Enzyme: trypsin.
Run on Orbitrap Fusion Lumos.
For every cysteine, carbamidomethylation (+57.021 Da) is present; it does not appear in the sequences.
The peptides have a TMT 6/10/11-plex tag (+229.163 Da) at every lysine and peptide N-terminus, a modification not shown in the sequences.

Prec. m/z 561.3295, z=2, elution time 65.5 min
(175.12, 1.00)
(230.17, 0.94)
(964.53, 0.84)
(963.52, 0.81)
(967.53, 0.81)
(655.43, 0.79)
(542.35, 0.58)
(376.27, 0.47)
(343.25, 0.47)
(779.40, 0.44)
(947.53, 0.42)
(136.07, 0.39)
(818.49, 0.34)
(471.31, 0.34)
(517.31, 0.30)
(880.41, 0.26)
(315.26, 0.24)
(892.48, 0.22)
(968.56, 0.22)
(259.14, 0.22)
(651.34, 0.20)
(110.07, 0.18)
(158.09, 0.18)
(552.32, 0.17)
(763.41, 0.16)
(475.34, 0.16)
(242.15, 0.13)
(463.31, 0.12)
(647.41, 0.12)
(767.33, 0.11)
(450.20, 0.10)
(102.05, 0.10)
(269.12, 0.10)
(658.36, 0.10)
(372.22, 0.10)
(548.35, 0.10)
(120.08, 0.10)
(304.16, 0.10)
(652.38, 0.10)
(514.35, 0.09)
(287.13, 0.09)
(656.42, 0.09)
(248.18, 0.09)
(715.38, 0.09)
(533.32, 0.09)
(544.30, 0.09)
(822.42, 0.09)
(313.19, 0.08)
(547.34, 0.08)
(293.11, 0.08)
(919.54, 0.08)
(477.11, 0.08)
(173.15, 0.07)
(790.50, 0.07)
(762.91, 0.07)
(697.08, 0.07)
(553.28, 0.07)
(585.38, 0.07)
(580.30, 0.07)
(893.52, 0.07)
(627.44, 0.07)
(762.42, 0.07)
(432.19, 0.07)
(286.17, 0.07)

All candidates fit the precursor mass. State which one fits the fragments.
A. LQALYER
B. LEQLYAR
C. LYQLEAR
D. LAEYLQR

The answer is LQALYER, option A.

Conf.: confident
Fragment matches: 175.12 -> y1; 304.16 -> y2; 580.30 -> y4; 651.34 -> y5; 779.40 -> y6; 343.25 -> b1; 471.31 -> b2; 542.35 -> b3; 655.43 -> b4; 818.49 -> b5; 947.53 -> b6; 158.09 -> y1-NH3; 287.13 -> y2-NH3; 450.20 -> y3-NH3; 315.26 -> a1; 514.35 -> a3; 627.44 -> a4; 790.50 -> a5; 919.54 -> a6; 552.32 -> p-H2O++; 293.11 -> internal YE; 313.19 -> internal QAL; 102.05 -> immonium E; 136.07 -> immonium Y; 230.17 -> tag ion